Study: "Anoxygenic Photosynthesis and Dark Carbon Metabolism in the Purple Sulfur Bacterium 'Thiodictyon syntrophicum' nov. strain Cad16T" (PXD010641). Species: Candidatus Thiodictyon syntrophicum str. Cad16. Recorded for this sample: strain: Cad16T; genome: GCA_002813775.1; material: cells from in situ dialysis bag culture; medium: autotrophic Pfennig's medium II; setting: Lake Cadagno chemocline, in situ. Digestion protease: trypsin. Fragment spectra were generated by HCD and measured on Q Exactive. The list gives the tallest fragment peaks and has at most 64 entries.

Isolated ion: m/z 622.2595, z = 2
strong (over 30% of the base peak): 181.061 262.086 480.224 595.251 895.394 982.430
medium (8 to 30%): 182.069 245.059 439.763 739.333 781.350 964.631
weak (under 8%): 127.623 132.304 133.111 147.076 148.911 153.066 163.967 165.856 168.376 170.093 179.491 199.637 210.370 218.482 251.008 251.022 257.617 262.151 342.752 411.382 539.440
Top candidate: NM[+15.9949]SNSVDSMSR 90%
Molecular formula: C45H78N16O21S2; Calculated mass: 1242.4969 Da; Observed mass: 1242.504 Da
Annotation: b2-NH3 = 245.06; b2 = 262.09; y2 = 262.15; y4 = 480.22; y5 = 595.25; y7 = 781.35; y8 = 895.39; y9 = 982.43